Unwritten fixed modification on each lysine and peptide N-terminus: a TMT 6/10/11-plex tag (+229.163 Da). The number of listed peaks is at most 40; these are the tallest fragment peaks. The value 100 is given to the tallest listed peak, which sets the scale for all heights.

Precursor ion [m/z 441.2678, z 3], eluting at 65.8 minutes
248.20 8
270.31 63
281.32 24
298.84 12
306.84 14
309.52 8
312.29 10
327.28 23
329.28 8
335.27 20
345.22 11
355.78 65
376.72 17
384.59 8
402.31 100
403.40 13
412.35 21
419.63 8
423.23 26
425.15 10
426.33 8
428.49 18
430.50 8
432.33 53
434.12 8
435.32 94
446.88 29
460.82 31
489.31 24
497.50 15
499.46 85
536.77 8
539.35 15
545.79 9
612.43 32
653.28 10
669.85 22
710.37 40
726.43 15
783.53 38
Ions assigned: 270.31 = y5++, 298.84 = y6++, 327.28 = y7++ or y3-H2O, 329.28 = b1, 345.22 = y3, 355.78 = y8++, 402.31 = y4, 403.40 = y4 iso1, 412.35 = y9++, 428.49 = b2, 435.32 = parent-H2O+++, 460.82 = b8++, 489.31 = b9++, 497.50 = y11++, 499.46 = b3, 536.77 = b10-H2O++, 539.35 = y5, 545.79 = b10++, 612.43 = b4, 653.28 = y7, 710.37 = y8, 726.43 = b6, 783.53 = b7
Rank 1: VVALGGGHGLGR (confidence 0.99)
Modifications: only the fixed ones
Elemental formula: C55[13C]4H101N18[15N]O15
Calculated monoisotopic mass: 1320.7829 Da
Intensity explained: 73%
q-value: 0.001
Observed mass: 1320.782 Da
Order not shown by the fragments: G11-R12

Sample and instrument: Digestion of the proteins employed trypsin. Fragmentation was carried out by CID, with Orbitrap Fusion Lumos as the instrument. Fragment masses are of low resolution, good to about 0.5 m/z.